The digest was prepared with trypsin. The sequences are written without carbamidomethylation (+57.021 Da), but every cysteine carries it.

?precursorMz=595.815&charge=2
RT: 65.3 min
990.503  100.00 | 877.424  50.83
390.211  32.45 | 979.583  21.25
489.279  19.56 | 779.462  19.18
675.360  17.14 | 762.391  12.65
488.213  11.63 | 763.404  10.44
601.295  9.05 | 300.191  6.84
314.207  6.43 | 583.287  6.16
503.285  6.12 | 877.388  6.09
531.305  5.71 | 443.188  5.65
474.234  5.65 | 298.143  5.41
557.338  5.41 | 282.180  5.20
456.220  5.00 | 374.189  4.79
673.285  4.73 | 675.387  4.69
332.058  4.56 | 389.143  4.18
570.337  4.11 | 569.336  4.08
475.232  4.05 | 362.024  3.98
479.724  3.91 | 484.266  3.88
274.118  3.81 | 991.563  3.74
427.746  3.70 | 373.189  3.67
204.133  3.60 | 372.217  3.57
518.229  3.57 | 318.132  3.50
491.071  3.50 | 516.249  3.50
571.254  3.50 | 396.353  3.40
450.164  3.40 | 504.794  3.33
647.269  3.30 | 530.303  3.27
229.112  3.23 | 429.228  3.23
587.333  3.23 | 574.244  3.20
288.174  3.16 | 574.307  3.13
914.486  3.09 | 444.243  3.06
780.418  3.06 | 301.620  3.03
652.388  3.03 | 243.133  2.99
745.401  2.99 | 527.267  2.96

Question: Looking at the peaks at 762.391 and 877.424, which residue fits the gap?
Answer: A gap of 115.033 fits aspartate (D), residue mass 115.027.

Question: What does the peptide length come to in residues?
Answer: Residues: 10.

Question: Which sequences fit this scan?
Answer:
1. SILDSWVWGK	confident, 99%

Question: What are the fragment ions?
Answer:
| m/z | ion |
|---|---|
| 204.133 | y2+ |
| 274.118 | internal-SW |
| 314.207 | b3+ |
| 373.189 | y3-NH3+ |
| 389.143 | internal-DSW |
| 390.211 | y3+ |
| 429.228 | b4+ |
| 488.213 | internal-DSWV |
| 489.279 | y4+ |
| 675.360 | y5+ |
| 762.391 | y6+ |
| 877.424 | y7+ |
| 990.503 | y8+ |

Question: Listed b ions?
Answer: b3 and b4.

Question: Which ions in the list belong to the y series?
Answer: y2, y3, y4, y5, y6, y7 and y8.